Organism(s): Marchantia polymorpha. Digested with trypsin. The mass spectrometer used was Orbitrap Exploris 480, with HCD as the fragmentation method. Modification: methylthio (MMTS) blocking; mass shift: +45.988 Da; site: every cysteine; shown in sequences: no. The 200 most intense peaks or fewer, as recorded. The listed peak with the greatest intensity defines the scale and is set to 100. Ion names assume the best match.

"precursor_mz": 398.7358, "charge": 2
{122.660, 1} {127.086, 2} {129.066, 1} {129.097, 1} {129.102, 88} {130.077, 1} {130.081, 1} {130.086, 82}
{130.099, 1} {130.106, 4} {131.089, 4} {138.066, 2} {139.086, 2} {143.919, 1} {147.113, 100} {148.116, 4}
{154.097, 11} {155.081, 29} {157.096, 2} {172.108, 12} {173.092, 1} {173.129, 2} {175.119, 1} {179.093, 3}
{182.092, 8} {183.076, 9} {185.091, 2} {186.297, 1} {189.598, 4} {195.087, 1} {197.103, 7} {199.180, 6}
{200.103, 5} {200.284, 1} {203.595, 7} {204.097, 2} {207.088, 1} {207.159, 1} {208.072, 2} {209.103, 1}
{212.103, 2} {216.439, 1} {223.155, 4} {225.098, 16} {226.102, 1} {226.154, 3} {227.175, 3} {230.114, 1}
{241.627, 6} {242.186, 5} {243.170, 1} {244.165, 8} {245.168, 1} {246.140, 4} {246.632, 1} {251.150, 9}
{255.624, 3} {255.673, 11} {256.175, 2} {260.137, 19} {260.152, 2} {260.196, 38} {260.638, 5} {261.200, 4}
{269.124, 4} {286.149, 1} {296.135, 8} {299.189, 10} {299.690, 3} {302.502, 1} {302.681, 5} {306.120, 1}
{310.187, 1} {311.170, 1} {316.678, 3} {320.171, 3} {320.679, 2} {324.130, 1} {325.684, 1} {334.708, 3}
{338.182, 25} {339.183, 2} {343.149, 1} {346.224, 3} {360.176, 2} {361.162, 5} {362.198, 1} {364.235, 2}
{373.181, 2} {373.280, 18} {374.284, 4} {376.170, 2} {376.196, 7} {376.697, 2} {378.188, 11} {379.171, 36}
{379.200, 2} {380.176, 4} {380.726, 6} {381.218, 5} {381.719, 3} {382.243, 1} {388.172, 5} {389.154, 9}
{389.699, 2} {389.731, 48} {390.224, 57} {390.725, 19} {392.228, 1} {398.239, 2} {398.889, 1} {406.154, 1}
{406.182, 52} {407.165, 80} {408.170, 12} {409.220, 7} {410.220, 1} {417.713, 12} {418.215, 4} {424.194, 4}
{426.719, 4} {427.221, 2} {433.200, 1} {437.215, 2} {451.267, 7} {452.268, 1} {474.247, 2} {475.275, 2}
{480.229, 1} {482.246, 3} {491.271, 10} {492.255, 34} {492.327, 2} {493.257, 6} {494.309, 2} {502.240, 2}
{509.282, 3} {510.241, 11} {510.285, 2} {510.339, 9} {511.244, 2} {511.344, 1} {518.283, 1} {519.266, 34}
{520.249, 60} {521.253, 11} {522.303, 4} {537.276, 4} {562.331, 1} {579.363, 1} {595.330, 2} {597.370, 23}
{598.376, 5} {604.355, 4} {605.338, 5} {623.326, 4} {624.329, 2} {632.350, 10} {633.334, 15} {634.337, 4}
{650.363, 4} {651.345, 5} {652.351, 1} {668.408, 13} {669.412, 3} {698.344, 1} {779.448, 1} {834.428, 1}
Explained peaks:
* 147.11 = y1 +K
* 260.20 = y2 +L
* 373.28 = y3 +L
* 510.34 = y4 +H
* 255.67 = y4++
* 597.37 = y5 +S
* 299.19 = y5++
* 668.41 = y6 +A
* 334.71 = y6++
* 200.10 = b2 +QA
* 424.19 = b4 +SH
* 537.28 = b5 +L
* 650.36 = b6 +L
* 325.68 = b6++
* 129.10 = y1-H2O
* 130.09 = y1-NH3
* 242.19 = y2-H2O
* 243.17 = y2-NH3
* 492.33 = y4-H2O
* 579.36 = y5-H2O
* 182.09 = b2-H2O
* 183.08 = b2-NH3
* 269.12 = b3-H2O
* 406.18 = b4-H2O
* 407.17 = b4-NH3
* 203.60 = b4-H2O++
* 519.27 = b5-H2O
* 520.25 = b5-NH3
* 260.14 = b5-H2O++
* 632.35 = b6-H2O
* 633.33 = b6-NH3
* 316.68 = b6-H2O++
* 172.11 = a2
* 509.28 = a5
* 389.73 = precursor-H2O++
* 390.22 = precursor-NH3++
* 197.10 = int SH-CO
* 199.18 = int LL-CO
* 207.09 = int SH-H2O
* 223.16 = int HL-CO
* 225.10 = int SH
* 227.18 = int LL
* 251.15 = int HL
* 296.14 = int ASH
* 320.17 = int SHL-H2O
* 338.18 = int SHL
* 364.24 = int HLL
* 409.22 = int ASHL
* 451.27 = int SHLL
* 131.09 = y1-NH3 M+1
* 148.12 = y1 M+1
* 204.10 = b4-H2O++ M+1
* 226.10 = int SH M+1
* 256.18 = y4++ M+1
* 260.64 = b5-H2O++ M+1
* 261.20 = y2 M+1
* 299.69 = y5++ M+1
* 339.18 = int SHL M+1
* 374.28 = y3 M+1
* 390.73 = precursor-NH3++ M+1
* 408.17 = b4-NH3 M+1
* 410.22 = int ASHL M+1
* 452.27 = int SHLL M+1
* 510.29 = a5 M+1
* 511.34 = y4 M+1
* 521.25 = b5-NH3 M+1
* 598.38 = y5 M+1
* 634.34 = b6-NH3 M+1
* 669.41 = y6 M+1
Sequence: QASHLLK
Probability: 0.99
Mods: none | Formula: C35H61N11O10 | Precursor mass error: -4.1 ppm | Intensity explained: 73% | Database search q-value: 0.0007 | Neutral mass: 795.457 Da | Residues the ladder does not order: none